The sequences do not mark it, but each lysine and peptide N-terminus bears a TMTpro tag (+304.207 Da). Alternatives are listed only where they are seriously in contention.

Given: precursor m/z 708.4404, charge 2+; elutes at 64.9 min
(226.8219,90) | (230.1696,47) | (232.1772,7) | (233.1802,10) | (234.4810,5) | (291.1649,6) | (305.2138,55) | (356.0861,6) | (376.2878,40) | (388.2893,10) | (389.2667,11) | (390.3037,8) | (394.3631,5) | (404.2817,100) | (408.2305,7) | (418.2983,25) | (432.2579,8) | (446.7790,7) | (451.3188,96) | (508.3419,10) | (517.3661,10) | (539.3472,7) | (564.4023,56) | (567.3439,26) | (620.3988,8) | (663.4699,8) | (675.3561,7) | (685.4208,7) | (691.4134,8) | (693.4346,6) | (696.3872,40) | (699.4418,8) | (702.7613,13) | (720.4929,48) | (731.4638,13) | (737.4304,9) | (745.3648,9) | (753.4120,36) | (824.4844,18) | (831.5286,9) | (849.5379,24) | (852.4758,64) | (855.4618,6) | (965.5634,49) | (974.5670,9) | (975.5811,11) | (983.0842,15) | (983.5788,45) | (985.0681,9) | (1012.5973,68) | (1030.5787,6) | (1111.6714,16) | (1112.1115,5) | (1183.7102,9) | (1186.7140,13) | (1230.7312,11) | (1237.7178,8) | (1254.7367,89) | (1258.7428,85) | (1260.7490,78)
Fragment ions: y1 (451.3188); y2 (564.4023); y3 (663.4699); y4 (720.4929); y5 (849.5379); y6 (1012.5973); b1 (404.2817); b2 (567.3439); b3 (696.3872); b4 (753.4120); b5 (852.4758); b6 (965.5634); y5-H2O (831.5286); a1 (376.2878); a2 (539.3472); a5 (824.4844); tag ion (305.2138)
Candidate: VYEGVLK, 99%
Chemical formula: C54[13C]14H112N10[15N]4O17; Theoretical neutral mass: 1414.8681 Da; Mass error: -1.3 ppm; Intensity explained: 49%; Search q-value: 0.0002; Protein match: Xaa-Pro aminopeptidase (pepP, Q6MR92); Residues: 290-296; Taxon: Bdellovibrio bacteriovorus; Neutral mass: 1414.866 Da

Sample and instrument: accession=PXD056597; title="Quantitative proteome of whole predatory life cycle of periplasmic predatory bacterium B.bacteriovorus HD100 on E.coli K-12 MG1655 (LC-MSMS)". Species sampled: Bdellovibrio bacteriovorus HD100. Sample details: strain: HD100 and K-12 MG1655; material: cell pellet; genotype: wild type; medium: Ca/HEPES buffer. Protease for the digest: trypsin. The peptides were measured on Orbitrap Fusion Lumos.